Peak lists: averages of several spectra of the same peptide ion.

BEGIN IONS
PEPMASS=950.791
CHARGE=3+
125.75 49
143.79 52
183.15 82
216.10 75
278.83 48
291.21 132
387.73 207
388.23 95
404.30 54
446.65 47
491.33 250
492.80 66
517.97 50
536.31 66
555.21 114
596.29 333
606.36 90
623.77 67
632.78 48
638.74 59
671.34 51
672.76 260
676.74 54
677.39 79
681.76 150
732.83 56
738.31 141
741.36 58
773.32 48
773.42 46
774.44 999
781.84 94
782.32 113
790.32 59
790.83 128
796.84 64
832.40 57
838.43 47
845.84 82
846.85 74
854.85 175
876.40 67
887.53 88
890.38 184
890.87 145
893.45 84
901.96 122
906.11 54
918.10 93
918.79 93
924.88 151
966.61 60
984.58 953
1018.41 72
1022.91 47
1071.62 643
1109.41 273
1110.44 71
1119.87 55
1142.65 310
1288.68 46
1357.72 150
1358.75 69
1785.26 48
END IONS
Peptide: [+144.1021]-SHGTS[+79.9663]PSAC[+57.0215]PSSLSQASPLPADSLK[+144.1021], more likely than not; alternatively [+144.1021]-SHGT[+79.9663]SPSAC[+57.0215]PSSLSQASPLPADSLK[+144.1021], less likely; alternatively [+144.1021]-SHGTSPS[+79.9663]AC[+57.0215]PSSLSQASPLPADSLK[+144.1021], less likely; alternatively [+144.1021]-S[+79.9663]HGTSPSAC[+57.0215]PSSLSQASPLPADSLK[+144.1021], less likely
From protein: Phosphoinositide 3-kinase regulatory subunit 5 (Pik3r5, Q5SW28)
Position in protein: 557-581
Annotated peaks (best match):
* 216.10 = int(SQ)
* 291.21 = y1
* 387.73 = y6 2+
* 388.23 = y6 2+ iso1
* 404.30 = y2
* 491.33 = y3
* 492.80 = y8 2+
* 536.31 = y9 2+
* 555.21 = b9 2+
* 596.29 = b5-H3PO4
* 606.36 = y4
* 677.39 = y5
* 681.76 = b12-H2O 2+
* 738.31 = b13-H2O 2+
* 773.32 = b6-H2O
* 774.44 = y6
* 790.83 = b14 2+
* 845.84 = b15-H2O 2+
* 854.85 = b15 2+
* 887.53 = y7
* 890.38 = b16 2+
* 890.87 = b16 2+ iso1
* 924.88 = b17-H2O 2+
* 984.58 = y8
* 1071.62 = y9
* 1109.41 = b9
* 1142.65 = y10
* 1357.72 = y12
* 1358.75 = y12 iso1

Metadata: This one is from Mus musculus. The peptide ions were fragmented by HCD.